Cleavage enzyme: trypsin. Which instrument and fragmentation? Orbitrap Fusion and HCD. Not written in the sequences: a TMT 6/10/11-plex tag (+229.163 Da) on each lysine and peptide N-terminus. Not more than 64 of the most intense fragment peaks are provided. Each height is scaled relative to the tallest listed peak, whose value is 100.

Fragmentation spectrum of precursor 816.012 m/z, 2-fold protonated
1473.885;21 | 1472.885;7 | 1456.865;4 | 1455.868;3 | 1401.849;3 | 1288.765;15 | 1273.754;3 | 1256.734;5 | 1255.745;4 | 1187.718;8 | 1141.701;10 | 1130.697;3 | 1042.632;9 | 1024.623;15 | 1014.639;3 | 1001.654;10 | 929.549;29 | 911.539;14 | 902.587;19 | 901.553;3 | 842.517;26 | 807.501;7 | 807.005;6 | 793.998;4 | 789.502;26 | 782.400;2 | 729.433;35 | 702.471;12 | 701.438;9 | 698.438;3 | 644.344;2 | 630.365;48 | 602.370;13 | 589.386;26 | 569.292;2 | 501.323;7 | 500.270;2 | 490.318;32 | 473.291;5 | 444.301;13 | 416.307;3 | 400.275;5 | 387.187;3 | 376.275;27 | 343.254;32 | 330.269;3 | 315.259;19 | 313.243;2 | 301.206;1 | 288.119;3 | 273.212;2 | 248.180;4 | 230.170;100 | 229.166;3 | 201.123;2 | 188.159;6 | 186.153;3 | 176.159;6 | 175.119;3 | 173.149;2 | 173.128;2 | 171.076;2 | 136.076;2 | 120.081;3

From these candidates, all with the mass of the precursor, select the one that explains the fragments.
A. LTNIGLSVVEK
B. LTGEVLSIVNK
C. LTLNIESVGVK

LTGEVLSIVNK, option B. Matched ions (b and y): 6 for A, 20 for B and 6 for C.

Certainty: very strong
Peaks accounted for: int. LS-28 at 173.128 | int. LS at 201.123 | intact tag at 230.170 | int. TGE at 288.119 | a1 at 315.259 | b1 at 343.254 | y1 at 376.275 | int. TGEV at 387.187 | a2 at 416.307 | b2 at 444.301 | y2-17 at 473.291 | y2 at 490.318 | b3 at 501.323 | y3 at 589.386 | a4 at 602.370 | b4 at 630.365 | a5 at 701.438 | y4 at 702.471 | b5 at 729.433 | y5 at 789.502 | parent-18^2 at 807.005 | parent-17^2 at 807.501 | b6 at 842.517 | a7 at 901.553 | y6 at 902.587 | b7-18 at 911.539 | b7 at 929.549 | y7 at 1001.654 | a8 at 1014.639 | b8-18 at 1024.623 | b8 at 1042.632 | y8 at 1130.697 | b9 at 1141.701 | y9 at 1187.718 | b10 at 1255.745 | y10 at 1288.765